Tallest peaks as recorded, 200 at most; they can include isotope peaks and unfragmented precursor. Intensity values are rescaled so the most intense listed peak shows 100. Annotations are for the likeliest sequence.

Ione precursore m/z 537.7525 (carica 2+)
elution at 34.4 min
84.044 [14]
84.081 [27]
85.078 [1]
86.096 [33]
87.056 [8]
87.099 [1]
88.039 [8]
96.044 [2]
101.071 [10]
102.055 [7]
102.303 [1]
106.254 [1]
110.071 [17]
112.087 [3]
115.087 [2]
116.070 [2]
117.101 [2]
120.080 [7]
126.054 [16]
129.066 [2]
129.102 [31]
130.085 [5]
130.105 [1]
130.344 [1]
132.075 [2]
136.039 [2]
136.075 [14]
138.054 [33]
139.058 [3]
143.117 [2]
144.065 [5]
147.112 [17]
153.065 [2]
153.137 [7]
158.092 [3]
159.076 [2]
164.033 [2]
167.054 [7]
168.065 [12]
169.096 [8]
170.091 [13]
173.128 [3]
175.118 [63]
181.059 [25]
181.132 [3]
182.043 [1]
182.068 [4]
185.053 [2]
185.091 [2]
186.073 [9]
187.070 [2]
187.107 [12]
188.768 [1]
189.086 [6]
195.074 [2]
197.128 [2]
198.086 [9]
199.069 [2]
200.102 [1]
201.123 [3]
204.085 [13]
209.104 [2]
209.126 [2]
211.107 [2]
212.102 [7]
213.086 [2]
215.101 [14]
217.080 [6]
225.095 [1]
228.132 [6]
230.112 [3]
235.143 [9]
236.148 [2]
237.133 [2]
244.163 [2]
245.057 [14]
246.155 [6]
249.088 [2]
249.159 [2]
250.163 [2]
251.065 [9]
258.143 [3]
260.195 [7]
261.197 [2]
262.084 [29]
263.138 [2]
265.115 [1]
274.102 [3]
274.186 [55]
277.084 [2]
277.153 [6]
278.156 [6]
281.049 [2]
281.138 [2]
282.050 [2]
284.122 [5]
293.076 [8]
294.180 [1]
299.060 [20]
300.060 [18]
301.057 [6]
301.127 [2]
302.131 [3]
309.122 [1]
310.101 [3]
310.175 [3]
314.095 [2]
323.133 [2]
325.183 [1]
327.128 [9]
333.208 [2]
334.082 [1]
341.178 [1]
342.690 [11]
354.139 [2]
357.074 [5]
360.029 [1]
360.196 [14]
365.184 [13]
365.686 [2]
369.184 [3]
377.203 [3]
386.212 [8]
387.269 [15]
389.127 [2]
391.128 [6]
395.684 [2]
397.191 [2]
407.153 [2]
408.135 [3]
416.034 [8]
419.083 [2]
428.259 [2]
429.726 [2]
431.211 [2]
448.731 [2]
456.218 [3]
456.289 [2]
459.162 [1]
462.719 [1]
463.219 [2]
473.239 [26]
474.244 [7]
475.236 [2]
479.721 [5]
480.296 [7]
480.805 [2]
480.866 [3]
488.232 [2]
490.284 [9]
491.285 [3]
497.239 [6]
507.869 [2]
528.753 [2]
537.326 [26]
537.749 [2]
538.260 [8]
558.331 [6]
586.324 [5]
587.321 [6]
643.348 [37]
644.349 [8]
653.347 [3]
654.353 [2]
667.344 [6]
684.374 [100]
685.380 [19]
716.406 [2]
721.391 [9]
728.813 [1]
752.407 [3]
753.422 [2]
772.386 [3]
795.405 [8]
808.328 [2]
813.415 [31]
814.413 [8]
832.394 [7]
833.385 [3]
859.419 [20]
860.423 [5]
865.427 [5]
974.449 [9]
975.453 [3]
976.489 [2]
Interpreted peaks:
m/z 175.118: y1+ +R
m/z 246.155: y2+ +A
m/z 360.196: y3+ +N
m/z 587.321: y5+ +NI
m/z 684.374: y6+ +P
m/z 342.690: y6++
m/z 813.415: y7+ +E
m/z 262.084: b2+ +NM[Oxidation]
m/z 391.128: b3+ +E
m/z 158.092: y1-NH3+
m/z 667.344: y6-NH3+
m/z 795.405: y7-H2O+
m/z 198.086: b2-CH4SO+
m/z 245.057: b2-NH3+
m/z 327.128: b3-CH4SO+
m/z 87.056: a1+
m/z 537.749: precursor++
m/z 325.183: int PNI
m/z 84.044: imm(E-H2O)
m/z 86.096: imm(L/I)
m/z 102.055: imm(E)
m/z 112.087: imm(R-NH3)
m/z 87.099: imm(L/I) M+1
m/z 685.380: y6+ M+1
m/z 814.413: y7+ M+1
Ranked matches: {"NM[Oxidation]EPNINAR": "99%"}
Chemical formula: C42H71N15O16S; Matched intensity: 30%; Cleavages seen: 6 of 8; Observed mass: 1073.490 Da
Probable co-eluting peptide: VDSEGISPNR (2+), giving b2+ 215.101, b3+ 302.131, y3+ 386.212, y5+ 586.324, y6+ 643.348, y7+ 772.386, y8+ 859.419, y9+ 974.449

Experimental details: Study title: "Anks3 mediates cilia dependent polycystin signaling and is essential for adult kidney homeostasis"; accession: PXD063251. Organism: Mus musculus. The study asks how Anks3 mediates cilia-dependent polycystin signaling in the kidney. Anks3 was immunoprecipitated from primary kidney cell cultures of an inducible Pkd1 conditional mouse line, with (Pkd1 knockout) or without (wild type) in vitro doxycycline induction, three mice each. The Anks3 interactors and phosphorylation changes were compared by label-free proteomics. Recorded for this sample: strain: Pkd1 flox/flox; Pax8rtTA; TetOCre; material: primary kidney cell culture; extract: anti-Anks3 immunoprecipitate, 75 kDa gel band. The digesting enzyme was trypsin. The mass spectrometer used for acquisition was Q Exactive Plus.